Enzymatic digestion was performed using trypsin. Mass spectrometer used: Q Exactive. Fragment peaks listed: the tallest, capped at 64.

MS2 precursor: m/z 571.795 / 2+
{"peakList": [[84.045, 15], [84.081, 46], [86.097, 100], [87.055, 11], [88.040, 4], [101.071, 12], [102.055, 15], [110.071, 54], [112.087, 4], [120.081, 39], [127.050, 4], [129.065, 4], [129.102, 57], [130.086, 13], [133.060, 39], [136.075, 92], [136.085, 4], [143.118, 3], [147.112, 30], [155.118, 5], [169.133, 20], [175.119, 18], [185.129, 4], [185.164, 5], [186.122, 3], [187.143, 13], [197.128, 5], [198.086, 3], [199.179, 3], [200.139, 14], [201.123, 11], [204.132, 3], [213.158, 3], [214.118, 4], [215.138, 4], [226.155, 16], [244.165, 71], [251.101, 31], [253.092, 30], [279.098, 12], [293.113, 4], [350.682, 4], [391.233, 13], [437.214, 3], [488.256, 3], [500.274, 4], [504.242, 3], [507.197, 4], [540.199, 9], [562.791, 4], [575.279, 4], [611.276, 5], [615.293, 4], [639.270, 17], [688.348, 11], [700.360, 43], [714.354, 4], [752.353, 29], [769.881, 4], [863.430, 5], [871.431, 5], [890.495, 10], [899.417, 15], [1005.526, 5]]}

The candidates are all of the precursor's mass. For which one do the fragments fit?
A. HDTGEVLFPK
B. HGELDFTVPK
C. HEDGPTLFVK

Choice A (HDTGEVLFPK).

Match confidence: very high, 99%
Interpreted peaks: immonium E-H2O at 84.045, immonium K-NH3 at 84.081, immonium L/I at 86.097, immonium D at 88.040, immonium E at 102.055, immonium H at 110.071, immonium F at 120.081, y1-H2O at 129.102, y1-NH3 at 130.086, y1 at 147.112, VL-CO internal at 185.164, VL internal at 213.158, y2-H2O at 226.155, y2 at 244.165, b2 at 253.092, y3 at 391.233, b5 at 540.199, p-H2O++ at 562.791, a6 at 611.276, b6 at 639.270, b7 at 752.353, a8 at 871.431, y8 at 890.495, b8 at 899.417, y9 at 1005.526